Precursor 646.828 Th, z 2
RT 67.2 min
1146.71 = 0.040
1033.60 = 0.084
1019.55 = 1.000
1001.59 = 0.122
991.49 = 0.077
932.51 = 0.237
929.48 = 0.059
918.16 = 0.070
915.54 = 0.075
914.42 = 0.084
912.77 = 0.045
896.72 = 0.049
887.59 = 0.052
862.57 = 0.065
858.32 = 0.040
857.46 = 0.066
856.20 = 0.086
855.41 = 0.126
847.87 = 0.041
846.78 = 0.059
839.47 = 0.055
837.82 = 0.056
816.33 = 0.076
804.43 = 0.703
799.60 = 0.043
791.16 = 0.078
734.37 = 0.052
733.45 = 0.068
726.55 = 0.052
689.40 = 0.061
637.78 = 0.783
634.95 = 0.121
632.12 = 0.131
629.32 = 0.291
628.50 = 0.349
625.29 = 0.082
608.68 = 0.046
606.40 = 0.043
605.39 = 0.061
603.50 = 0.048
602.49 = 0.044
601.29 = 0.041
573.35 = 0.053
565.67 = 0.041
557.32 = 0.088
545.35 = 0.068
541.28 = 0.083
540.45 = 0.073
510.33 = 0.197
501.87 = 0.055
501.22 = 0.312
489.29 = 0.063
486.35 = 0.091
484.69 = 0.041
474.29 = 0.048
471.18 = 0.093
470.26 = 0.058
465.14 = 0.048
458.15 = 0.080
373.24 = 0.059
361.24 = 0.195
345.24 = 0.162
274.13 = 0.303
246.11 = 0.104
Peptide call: SWSQN(+0.98)GSAITIK (99%)
PTMs: deamidation on N5
Calculated monoisotopic mass: 1291.6408 Da
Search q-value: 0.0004
Peak assignments: 1019.55 (y10), 637.78 (p-H2O++), 804.43 (y8), 274.13 (b2), 932.51 (y9), 510.33 (y10++), 361.24 (y3 or b3), 345.24 (y7++), 1001.59 (y10-H2O), 246.11 (a2), 471.18 (b4-H2O), 1033.60 (b10), 914.42 (b9-H2O), 545.35 (y5), 489.29 (b4), 689.40 (y7), 603.50 (y11++), 474.29 (y4)

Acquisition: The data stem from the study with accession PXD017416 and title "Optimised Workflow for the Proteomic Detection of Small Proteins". This one is from Bacillus subtilis subsp. subtilis str. 168. Conditions of this sample: strain: 168 trp+; material: cells; extract: trypsin digest; method: LTQ Orbitrap Elite, CID. Enzyme: trypsin. Fragmentation = CID. Low-resolution MS/MS; allow 0.5 m/z on fragment masses.